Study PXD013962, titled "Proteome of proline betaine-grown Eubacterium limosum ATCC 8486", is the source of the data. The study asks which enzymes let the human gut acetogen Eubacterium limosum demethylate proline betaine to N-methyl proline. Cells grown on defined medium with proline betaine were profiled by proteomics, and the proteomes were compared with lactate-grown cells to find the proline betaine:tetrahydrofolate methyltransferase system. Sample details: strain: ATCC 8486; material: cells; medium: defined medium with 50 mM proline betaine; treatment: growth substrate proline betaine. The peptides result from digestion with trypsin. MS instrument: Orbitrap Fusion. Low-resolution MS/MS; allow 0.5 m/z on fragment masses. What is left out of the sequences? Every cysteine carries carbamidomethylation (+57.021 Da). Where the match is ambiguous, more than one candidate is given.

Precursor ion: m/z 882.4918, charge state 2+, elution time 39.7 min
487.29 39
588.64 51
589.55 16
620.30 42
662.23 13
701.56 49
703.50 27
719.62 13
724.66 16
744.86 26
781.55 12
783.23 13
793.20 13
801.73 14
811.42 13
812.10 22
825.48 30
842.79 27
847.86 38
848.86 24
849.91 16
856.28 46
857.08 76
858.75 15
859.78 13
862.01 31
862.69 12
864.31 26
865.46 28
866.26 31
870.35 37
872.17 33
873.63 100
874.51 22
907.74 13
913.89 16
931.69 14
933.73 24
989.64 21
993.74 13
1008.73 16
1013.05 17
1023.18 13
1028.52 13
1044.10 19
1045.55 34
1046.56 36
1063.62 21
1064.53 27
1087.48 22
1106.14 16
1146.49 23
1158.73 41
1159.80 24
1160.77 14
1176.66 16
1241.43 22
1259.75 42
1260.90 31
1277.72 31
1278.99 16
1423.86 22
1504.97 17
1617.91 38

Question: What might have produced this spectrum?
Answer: AAAQYTLNMVLTNILK
Estimated confidence: 0.99

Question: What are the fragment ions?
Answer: 487.29 = y4 or b5-H2O, 701.56 = y6, 811.42 = y14^2, 873.63 = p-H2O^2, 931.69 = y8, 1045.55 = y9, 1046.56 = b10-NH3, 1063.62 = b10, 1158.73 = y10, 1159.80 = y10 13C, 1176.66 = b11, 1259.75 = y11, 1260.90 = y11 13C, 1277.72 = b12, 1617.91 = b15

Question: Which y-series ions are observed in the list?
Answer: y6, y8, y9, y10, y11 and y14.

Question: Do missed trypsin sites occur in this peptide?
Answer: No.

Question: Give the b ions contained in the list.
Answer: b10, b11, b12 and b15.